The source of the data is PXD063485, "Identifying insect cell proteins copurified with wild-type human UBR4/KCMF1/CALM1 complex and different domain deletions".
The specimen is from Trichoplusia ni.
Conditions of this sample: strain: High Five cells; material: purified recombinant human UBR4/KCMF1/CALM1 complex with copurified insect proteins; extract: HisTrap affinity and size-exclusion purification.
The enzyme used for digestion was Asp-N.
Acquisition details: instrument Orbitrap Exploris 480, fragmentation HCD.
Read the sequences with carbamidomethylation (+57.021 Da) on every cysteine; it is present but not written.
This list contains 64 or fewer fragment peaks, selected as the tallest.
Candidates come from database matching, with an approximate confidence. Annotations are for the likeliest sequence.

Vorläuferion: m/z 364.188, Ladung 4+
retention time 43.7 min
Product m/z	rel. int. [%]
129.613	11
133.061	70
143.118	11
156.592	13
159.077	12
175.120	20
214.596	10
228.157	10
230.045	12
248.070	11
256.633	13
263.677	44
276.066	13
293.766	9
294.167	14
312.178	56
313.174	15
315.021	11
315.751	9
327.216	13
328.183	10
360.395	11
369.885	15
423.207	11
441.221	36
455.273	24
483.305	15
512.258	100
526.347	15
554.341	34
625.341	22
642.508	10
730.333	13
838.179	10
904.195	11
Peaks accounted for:
175.120 y1
312.178 y2
156.592 y2++
441.221 y3
512.258 y4
256.633 y4++
625.341 y5
313.174 y5++
369.885 y9+++
276.066 b2
730.333 b6
294.167 y2-H2O
423.207 y3-H2O
248.070 a2
327.216 int(AVR)
455.273 int(AVRQ)
483.305 int(VRQV)
Top candidate: DCAVRQVLAEHR - 0.99
Calculated mass: 1452.7256 Da
Matched intensity: 57%
Backbone bonds with an ion: 8 of 11
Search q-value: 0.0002